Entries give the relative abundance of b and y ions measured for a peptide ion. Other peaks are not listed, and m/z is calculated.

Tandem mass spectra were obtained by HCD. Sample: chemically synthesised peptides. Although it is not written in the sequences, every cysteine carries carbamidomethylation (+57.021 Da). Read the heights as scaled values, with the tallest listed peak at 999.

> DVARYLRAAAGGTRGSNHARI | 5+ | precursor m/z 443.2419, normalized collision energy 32
[
132.102:63 y1
215.103:53 b2
248.653:220 y4^2
288.203:95 y2
359.240:717 y3
377.701:29 y7^2
399.546:25 y12^3
401.219:8 b12^3
423.225:14 y13^3
437.748:81 b7^2
442.241:34 b4
455.752:12 y8^2
473.267:19 b8^2
486.936:18 b14^3
498.938:18 y15^3
505.943:13 b15^3
506.276:15 y9^2
508.785:64 b9^2
534.786:30 y10^2
534.953:177 b16^3
536.633:27 y16^3
544.304:27 b10^2
563.297:146 y11^2
572.815:48 b11^2
572.968:999 b17^3
590.987:95 y17^3
598.816:129 y12^2
601.325:53 b12^2
605.304:22 b5
610.342:20 y5
618.654:20 b18^3
634.334:34 y13^2
642.333:23 b19^3
651.849:22 b13^2
669.853:15 y14^2
718.388:12 b6
754.395:13 y7
]

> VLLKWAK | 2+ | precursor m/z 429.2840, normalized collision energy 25
[
147.113:81 y1
213.160:328 b2
218.150:26 y2
266.666:1 y4^2
323.208:87 y5^2
326.244:22 b3
356.231:1 b6^2
379.750:380 y6^2
404.229:168 y3
454.339:10 b4
532.324:203 y4
640.418:21 b5
645.408:999 y5
711.455:50 b6
758.492:267 y6
]

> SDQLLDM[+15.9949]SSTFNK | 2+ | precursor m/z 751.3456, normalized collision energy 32
[
147.113:90 y1
203.066:310 b2
261.156:278 y2
331.125:999 b3
408.224:168 y3
444.209:379 b4
509.272:162 y4
529.745:18 y9^2
557.293:64 b5
586.287:17 y10^2
596.304:153 y5
672.320:26 b6
683.336:205 y6
819.355:16 b7
830.371:209 y7
945.398:584 y8
993.419:9 b9
1058.482:556 y9
1094.467:10 b10
1171.566:207 y10
]

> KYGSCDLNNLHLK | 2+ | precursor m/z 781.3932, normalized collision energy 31
[
147.113:251 y1
260.197:373 y2
292.166:131 b2
397.256:392 y3
583.269:74 b10^2
624.383:68 y5
651.798:999 b11^2
708.340:430 b12^2
711.277:240 b6
717.346:545 y12^2
738.426:131 y6
851.510:228 y7
1052.447:234 b9
1126.567:218 y9
1165.531:795 b10
1270.621:769 y11
1433.684:459 y12
]

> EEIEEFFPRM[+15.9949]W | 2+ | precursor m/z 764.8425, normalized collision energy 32
[
205.097:16 y1
259.092:999 b2
352.133:28 y2
372.177:271 b3
376.681:13 y5^2
501.219:75 b4
508.234:82 y3
605.286:947 y4
630.262:51 b5
752.355:473 y5
777.330:32 b6
899.423:465 y6
1028.466:321 y7
1157.508:278 y8
1177.552:15 b9
1270.593:72 y9
]

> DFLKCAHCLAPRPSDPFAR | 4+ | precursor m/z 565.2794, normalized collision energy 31
[
175.119:150 y1
245.642:35 y4^2
263.103:361 b2
376.187:29 b3
436.708:181 b7^2
462.903:40 y12^3
473.249:34 y8^2
490.277:999 y4
490.576:55 b12^3
508.589:103 y13^3
516.723:138 b8^2
521.775:195 y9^2
532.268:101 y14^3
551.938:44 b14^3
557.294:323 y10^2
573.265:52 b9^2
585.612:375 y15^3
590.280:258 b15^3
605.304:31 y5
613.836:370 y11^2
622.631:71 b16^3
628.310:691 y16^3
666.005:731 y17^3
693.851:508 y12^2
735.349:72 b6
735.361:72 b12^2
762.380:117 y13^2
789.389:67 y7
797.899:132 y14^2
872.408:55 b7
877.914:161 y15^2
884.917:34 b15^2
]

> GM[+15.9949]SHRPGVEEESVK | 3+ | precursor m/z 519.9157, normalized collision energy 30
[
147.113:318 y1
205.064:101 b2
293.132:53 b5^2
333.213:50 y3
419.703:75 b8^2
484.224:55 b9^2
487.245:275 y9^2
548.746:95 b10^2
565.296:179 y10^2
585.256:100 b5
591.298:63 y5
613.267:173 b11^2
633.826:293 y11^2
656.783:204 b12^2
677.341:999 y12^2
973.484:65 y9
]

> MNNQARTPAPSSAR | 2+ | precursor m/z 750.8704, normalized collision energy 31
[
175.119:774 y1
246.091:225 b2
246.156:86 y2
333.188:32 y3
360.134:131 b3
488.192:142 b4
492.738:87 b9^2
507.278:98 y10^2
517.273:432 y5
559.229:73 b5
571.307:143 y11^2
588.310:72 y6
628.329:109 y12^2
685.350:999 y13^2
685.363:999 y7
715.330:324 b6
786.410:609 y8
816.378:271 b7
984.468:511 b9
1255.585:72 b12
1326.622:325 b13
]